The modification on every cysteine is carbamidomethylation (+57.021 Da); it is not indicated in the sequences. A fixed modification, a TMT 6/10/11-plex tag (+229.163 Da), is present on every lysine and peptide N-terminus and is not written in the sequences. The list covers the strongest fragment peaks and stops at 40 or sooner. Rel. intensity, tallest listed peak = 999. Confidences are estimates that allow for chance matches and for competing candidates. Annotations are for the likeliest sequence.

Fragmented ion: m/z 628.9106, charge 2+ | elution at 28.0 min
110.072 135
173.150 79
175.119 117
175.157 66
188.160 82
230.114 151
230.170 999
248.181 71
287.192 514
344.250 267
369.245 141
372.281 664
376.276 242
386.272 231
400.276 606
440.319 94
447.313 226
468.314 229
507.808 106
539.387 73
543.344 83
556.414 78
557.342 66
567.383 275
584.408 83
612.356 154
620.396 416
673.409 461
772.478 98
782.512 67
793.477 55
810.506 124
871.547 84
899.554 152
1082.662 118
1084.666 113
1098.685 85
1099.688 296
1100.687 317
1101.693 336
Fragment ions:
* 376.28 = y1 +K
* 447.31 = y2 +A
* 673.41 = y4 +PE
* 772.48 = y5 +V
* 871.55 = y6 +V
* 386.27 = b1 +R
* 584.41 = b3 +VV
* 810.51 = b5 +PE
* 468.31 = b2-17
* 567.38 = b3-17
* 793.48 = b5-17
* 556.41 = a3
* 782.51 = a5
* 620.40 = precursor-17^2
* 230.17 = whole tag
Proposed sequence: RVVPEAK, probability 99%
Modified residues: only the fixed ones
Molecular formula: C51[13C]8H103N13[15N]2O14
Protein match: Titin (Ttn, A2ASS6)
Species: Mus musculus
Order not fixed by the main ion series: P4-E5

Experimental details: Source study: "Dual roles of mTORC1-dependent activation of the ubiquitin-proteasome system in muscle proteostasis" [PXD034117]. In terms of species, the sample is from Mus musculus. Sample conditions: material: skeletal muscle. Protease: trypsin. Analysis was carried out on Q Exactive HF.